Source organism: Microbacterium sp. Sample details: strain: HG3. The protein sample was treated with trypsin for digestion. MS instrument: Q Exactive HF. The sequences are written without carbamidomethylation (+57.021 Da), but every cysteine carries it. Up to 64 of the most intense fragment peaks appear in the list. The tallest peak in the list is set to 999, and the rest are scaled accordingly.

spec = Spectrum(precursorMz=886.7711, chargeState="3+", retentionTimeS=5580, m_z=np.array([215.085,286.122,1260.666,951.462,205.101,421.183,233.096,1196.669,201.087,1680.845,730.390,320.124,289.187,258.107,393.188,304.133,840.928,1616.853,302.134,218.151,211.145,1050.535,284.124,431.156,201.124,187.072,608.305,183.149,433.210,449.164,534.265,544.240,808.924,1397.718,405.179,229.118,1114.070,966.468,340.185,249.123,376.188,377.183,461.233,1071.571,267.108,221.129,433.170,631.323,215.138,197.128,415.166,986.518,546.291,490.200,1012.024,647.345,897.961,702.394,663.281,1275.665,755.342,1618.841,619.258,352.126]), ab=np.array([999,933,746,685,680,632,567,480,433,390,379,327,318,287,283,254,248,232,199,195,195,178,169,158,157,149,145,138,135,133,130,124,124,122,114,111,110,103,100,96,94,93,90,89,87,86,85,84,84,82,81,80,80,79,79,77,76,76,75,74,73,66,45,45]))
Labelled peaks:
* 218.151 = y2
* 289.187 = y3
* 461.233 = y5
* 608.305 = y6
* 755.342 = y7
* 951.462 = y9
* 1050.535 = y10
* 1260.666 = y12
* 1397.718 = y13
* 1680.845 = y16
* 840.928 = y16++
* 233.096 = b2
* 304.133 = b3
* 433.170 = b4
* 490.200 = b5
* 201.124 = y2-NH3
* 1196.669 = y12-CH4SO
* 1616.853 = y16-CH4SO
* 808.924 = y16-CH4SO++
* 215.085 = b2-H2O
* 286.122 = b3-H2O
* 415.166 = b4-H2O
* 619.258 = b6-H2O
* 205.101 = a2
* 405.179 = a4
* 183.149 = internal-LP-CO
* 187.072 = internal-EG
* 197.128 = internal-VP
* 201.087 = internal-AE
* 211.145 = internal-LP
* 229.118 = internal-DL
* 258.107 = internal-AEG
* 267.108 = internal-EH
* 284.124 = internal-PGE
* 302.134 = internal-TAE
* 320.124 = internal-GFD
* 376.188 = internal-FDL
* 421.183 = internal-PGEH
* 433.210 = internal-GFDL
* 449.164 = internal-EGFD
* 631.323 = internal-PGEHPI
* 663.281 = internal-PVM[+15.9949]FGD
Putative peptide: MTAEGFDLLPGEHPIVPVM[+15.9949]FGDAAK (prob. 0.99)
PTMs: oxidation on M19; Chemical formula: C120H184N28O36S2; Share of listed intensity explained: 82%; Backbone bonds with an ion: 14 of 24; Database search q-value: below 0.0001; Neutral mass: 2657.291 Da; Residues whose order the peaks leave open: M1-T2, F6-L9, P10-E12, P14-I15, P17-V18, G21-D22, A24-K25